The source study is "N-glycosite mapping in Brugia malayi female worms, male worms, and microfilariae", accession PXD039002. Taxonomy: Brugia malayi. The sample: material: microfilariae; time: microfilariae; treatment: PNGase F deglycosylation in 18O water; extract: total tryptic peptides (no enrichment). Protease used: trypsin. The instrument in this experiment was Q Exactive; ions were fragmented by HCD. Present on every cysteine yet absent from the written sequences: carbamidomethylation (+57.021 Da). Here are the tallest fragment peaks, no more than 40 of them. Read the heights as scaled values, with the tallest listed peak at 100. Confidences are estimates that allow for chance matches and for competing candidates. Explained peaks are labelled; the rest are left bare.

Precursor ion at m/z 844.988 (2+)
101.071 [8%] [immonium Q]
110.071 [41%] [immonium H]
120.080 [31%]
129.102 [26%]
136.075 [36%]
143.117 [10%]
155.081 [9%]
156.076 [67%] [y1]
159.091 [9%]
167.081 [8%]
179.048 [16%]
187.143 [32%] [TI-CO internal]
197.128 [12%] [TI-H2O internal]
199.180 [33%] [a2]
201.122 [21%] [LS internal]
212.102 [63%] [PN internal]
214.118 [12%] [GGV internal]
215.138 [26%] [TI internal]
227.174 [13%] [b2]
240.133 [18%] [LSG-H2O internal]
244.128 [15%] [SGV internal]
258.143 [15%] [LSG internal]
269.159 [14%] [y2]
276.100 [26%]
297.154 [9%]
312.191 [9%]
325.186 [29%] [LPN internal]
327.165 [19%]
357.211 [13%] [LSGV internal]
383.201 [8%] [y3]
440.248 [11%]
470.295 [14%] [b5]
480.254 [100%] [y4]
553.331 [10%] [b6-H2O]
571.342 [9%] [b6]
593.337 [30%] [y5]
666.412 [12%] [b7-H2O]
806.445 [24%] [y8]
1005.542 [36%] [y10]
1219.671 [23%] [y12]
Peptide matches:
  LLSGVTIAQGGVLPNIH | near certain, 99%
Mods: none
Chemical formula: C76H129N21O22
Calculated monoisotopic mass: 1687.9621 Da
Backbone bonds with an ion: 10 of 16
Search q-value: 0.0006
Taxon: Brugia malayi
Precursor neutral mass: 1687.961 Da